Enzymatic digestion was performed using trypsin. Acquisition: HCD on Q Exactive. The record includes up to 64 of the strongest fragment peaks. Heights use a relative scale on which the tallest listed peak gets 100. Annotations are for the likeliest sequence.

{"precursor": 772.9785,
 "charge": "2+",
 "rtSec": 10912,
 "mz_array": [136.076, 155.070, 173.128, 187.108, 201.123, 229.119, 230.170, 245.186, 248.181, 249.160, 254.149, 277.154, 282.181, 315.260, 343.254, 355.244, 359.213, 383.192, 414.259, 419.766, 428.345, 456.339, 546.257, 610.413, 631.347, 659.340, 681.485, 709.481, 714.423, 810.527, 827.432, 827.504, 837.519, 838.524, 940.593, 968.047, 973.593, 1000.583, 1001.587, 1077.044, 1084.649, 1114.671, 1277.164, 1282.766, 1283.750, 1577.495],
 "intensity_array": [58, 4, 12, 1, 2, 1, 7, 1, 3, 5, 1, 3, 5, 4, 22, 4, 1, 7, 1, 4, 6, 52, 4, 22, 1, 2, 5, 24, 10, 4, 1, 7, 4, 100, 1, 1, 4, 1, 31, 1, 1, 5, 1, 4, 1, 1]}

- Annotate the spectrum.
  y2 +II at 245.186, b1 +[TMT6plex]-L at 343.254, b2 +I at 456.339, b4 +PG at 610.413, b5 +V at 709.481, b6 +E at 838.524, b7 +Y at 1001.587, b8 +L at 1114.671, b10-H2O at 1282.766, a1 at 315.260, a2 at 428.345, a5 at 681.485, a6 at 810.527, a7 at 973.593, int(SI-CO) at 173.128, int(VS) at 187.108, int(SI) at 201.123, int(VE) at 229.119, int(YL-CO) at 249.160, int(PGV) at 254.149, int(YL) at 277.154, int(PGVE) at 383.192, int(PGVEY) at 546.257, int(PGVEYL) at 659.340, immonium Y at 136.076, whole tag at 230.170

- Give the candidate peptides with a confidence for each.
  [TMT6plex]-LIPGVEYLVSII
Confidence: 0.99

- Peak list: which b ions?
  b1, b2, b4, b5, b6, b7 and b8.

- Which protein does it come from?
  Tenascin (TNC, P24821), residues 1769 to 1780.